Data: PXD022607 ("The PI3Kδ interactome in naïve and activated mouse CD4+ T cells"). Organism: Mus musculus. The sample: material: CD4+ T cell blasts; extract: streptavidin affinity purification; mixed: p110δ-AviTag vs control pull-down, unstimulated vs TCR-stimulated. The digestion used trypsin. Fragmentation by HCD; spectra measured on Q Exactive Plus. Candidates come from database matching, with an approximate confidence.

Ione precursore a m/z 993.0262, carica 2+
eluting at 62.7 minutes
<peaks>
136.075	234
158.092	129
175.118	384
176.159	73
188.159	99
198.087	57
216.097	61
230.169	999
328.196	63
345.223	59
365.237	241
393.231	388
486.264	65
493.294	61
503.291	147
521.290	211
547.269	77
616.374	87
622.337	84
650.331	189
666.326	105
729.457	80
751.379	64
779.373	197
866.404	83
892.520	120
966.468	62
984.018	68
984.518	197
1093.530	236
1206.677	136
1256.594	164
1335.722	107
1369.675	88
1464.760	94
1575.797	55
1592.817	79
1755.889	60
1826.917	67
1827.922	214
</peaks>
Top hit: [TMT6plex]-YQEESQVYLLGTGLR
Match probability: 0.99
Modifications: a TMT 6/10/11-plex tag on the N-terminus
Elemental formula: C86[13C]4H142N21[15N]O28
Monoisotopic mass: 1984.0468 Da
Matched intensity: 87%
Bonds covered: 11 of 14
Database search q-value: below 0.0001
Observed mass: 1984.038 Da
Fragment ions:
<peaks>
136.075	234 "Y immonium"
158.092	129 "y1-NH3"
175.118	384 "y1"
176.159	73 "unassigned"
188.159	99 "unassigned"
198.087	57 "int. SQ-H2O"
216.097	61 "int. SQ"
230.169	999 "intact tag"
328.196	63 "y3-NH3"
345.223	59 "y3"
365.237	241 "y7^2+"
393.231	388 "b1"
486.264	65 "y5-NH3"
493.294	61 "a2"
503.291	147 "y5"
521.290	211 "b2"
547.269	77 "unassigned"
616.374	87 "y6"
622.337	84 "a3"
650.331	189 "b3"
666.326	105 "unassigned"
729.457	80 "y7"
751.379	64 "a4"
779.373	197 "b4"
866.404	83 "b5"
892.520	120 "y8"
966.468	62 "unassigned"
984.018	68 "precursor-H2O^2+"
984.518	197 "precursor-NH3^2+"
1093.530	236 "b7"
1206.677	136 "y11"
1256.594	164 "b8"
1335.722	107 "y12"
1369.675	88 "b9"
1464.760	94 "y13"
1575.797	55 "y14-NH3"
1592.817	79 "y14"
1755.889	60 "unassigned"
1826.917	67 "unassigned"
1827.922	214 "unassigned"
</peaks>